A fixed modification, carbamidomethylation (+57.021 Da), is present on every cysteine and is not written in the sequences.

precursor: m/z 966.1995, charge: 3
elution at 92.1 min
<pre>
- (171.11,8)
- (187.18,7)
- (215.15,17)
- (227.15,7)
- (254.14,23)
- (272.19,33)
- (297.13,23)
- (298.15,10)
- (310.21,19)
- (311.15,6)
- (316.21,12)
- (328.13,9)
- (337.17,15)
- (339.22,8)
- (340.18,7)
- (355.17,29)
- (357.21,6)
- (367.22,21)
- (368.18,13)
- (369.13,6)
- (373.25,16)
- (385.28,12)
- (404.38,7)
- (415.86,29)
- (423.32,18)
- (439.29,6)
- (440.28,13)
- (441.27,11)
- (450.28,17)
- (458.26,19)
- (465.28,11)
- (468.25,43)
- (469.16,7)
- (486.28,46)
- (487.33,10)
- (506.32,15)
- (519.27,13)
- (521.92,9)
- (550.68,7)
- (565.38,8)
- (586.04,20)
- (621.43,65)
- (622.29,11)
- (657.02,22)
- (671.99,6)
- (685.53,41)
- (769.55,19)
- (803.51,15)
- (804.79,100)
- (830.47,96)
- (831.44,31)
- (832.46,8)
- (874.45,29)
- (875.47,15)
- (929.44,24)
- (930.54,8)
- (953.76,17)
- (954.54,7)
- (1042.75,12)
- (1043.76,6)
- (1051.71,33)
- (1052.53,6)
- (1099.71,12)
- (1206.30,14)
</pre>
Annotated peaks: b2 171.11 | b3-H2O 254.14 | b3 272.19 | a4 357.21 | b4-H2O or y6++ 367.22 | b4 385.28 | y3 404.38 | y7++ 415.86 | a5 458.26 | y8++ 465.28 | b5-H2O 468.25 | b5-H2O M+1 469.16 | b5 486.28 | b5 M+1 487.33 | y4 519.27 | y9++ 521.92 | b6-H2O 565.38 | y11++ 586.04 | y12++ 621.43 | y13++ 685.53 | y15++ 769.55 | y24+++ or y16++ 804.79 | y7 830.47 | y7 M+1 831.44 | b9-H2O 874.45 | b9-H2O M+1 875.47 | y8 929.44 | y8 M+1 930.54 | y19++ 953.76 | y9 or y21-H2O++ 1042.75 | y21++ 1051.71 | y10 1099.71 | y24++ 1206.30
Best hit: GLTLTPPDPVPTVAPAQAAGLVPVDDKTR
Reliability: 0.99
Other possibilities: nothing close
Mods: none; Calculated monoisotopic mass: 2895.5706 Da; Error: +2.1 ppm; Matched intensity: 69%; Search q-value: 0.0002; Neutral mass: 2895.577 Da; Order not fixed by the main ion series: G1-L2, P6-D8, P9-V10, P11-A14, P15-A16, P23-D25, K27-R29

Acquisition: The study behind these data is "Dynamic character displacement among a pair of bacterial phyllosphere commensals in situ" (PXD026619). Organisms in this study: Rhizobium sp. Leaf68 and Sphingomonas sp. Leaf257. The peptides come from proteins digested with trypsin. Measured on Orbitrap Fusion (HCD). MS2 resolution: low (0.5 m/z tolerance).